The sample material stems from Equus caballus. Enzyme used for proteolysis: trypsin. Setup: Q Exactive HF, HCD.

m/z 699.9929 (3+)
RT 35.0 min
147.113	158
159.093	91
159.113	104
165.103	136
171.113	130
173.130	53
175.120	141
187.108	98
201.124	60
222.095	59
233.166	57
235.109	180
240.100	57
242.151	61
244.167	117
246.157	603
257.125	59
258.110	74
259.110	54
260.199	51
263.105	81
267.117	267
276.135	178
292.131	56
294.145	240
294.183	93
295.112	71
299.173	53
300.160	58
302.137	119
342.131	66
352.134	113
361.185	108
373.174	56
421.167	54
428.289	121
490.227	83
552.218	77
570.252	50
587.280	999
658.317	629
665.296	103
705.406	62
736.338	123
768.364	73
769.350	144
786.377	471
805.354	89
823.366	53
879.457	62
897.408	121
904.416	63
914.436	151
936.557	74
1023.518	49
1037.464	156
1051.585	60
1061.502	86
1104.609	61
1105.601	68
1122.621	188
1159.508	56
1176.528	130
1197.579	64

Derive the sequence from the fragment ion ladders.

The precursor, m/z 699.9929 with charge state 3+, has neutral mass 2096.957 Da.

Start at 19.018 (water plus a proton) and follow the y series from the C-terminus:
y1 175.120: +156.102 = R
y2 246.157: +71.037 = A
y3 361.185: +115.028 = D
y4 490.227: +129.042 = E
y5 587.280: +97.053 = P
y6 658.317: +71.037 = A
y7 786.377: +128.060 = Q
y8 914.436: +128.059 = Q
y9 1061.502: +147.066 = F
y10 1176.528: +115.026 = D
From: last y ion; to: whole peptide (MH+); difference: 921.44 = a gap (residues unknown)

The b series goes from the N-terminus, and its starting value is a proton (1.007):
b2 295.112: +294.105 = possibly F + M(+15.99), or M + Y
b3 352.134: +57.022 = G
b5 552.218: +200.084 = possibly A + E
b6 665.296: +113.078 = L/I
b7 736.338: +71.042 = A
b8 823.366: +87.028 = S
b10 1037.464: +214.098 = possibly D + V

From b 823.366, y 1176.528 and the neutral mass: 99.08 = V

These steps get as far as [294.105 Da]G[200.084 Da]LASVDFQQAPEDAR, leaving the gaps open. I and L are not distinguished.

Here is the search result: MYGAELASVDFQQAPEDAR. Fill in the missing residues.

294.105: MY, 294.104 by calculation
200.084: AE, 200.080 by calculation
The whole peptide comes to 2096.947 Da, against 2096.957 measured.

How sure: confident
Fragment matches: 159.113: internal-SV-CO, 175.120: y1, 187.108: internal-SV, 235.109: internal-DF-CO, 240.100: internal-GAE-H2O, 246.157: y2, 257.125: internal-QQ, 258.110: internal-GAE, 263.105: internal-DF, 267.117: a2, 276.135: internal-FQ, 292.131: internal-YGA, 294.145: y5^2, 295.112: b2, 302.137: internal-SVD, 342.131: internal-PED, 352.134: b3, 361.185: y3, 373.174: internal-ASVD, 490.227: y4, 552.218: b5, 570.252: y5-NH3, 587.280: y5, 658.317: y6, 665.296: b6, 736.338: b7, 768.364: y7-H2O, 769.350: y7-NH3, 786.377: y7, 805.354: b8-H2O, 823.366: b8, 897.408: y8-NH3, 914.436: y8, 1037.464: b10, 1061.502: y9, 1159.508: y10-NH3, 1176.528: y10